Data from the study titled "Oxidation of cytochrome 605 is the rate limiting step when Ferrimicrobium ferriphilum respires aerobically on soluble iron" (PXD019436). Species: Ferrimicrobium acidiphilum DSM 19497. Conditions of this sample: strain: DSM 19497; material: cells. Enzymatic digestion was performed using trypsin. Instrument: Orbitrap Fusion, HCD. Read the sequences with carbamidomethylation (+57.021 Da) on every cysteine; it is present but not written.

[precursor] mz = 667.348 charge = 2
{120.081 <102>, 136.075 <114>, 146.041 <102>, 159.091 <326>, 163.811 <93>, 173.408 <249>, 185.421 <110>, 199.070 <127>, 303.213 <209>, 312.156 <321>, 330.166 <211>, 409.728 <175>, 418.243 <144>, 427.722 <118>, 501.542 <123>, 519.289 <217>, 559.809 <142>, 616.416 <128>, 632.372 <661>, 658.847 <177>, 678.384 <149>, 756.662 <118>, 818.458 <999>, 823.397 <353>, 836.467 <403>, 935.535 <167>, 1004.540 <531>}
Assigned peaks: 159.091 is imm. W; 199.070 is b2-H2O; 303.213 is y2; 312.156 is b3-H2O; 330.166 is b3; 409.728 is y6++; 418.243 is y3; 519.289 is y4; 632.372 is y5; 658.847 is precursor-NH3++; 818.458 is y6; 1004.540 is y7
Peptide: ESLWWLTDRK
Match probability: 0.99
Modifications: none
Molecular formula: C62H92N16O17
Theoretical neutral mass: 1332.6826 Da
Share of listed intensity explained: 62%
Cleavages seen: 6 of 9
Organism: Ferrimicrobium acidiphilum
Measured neutral mass: 1332.681 Da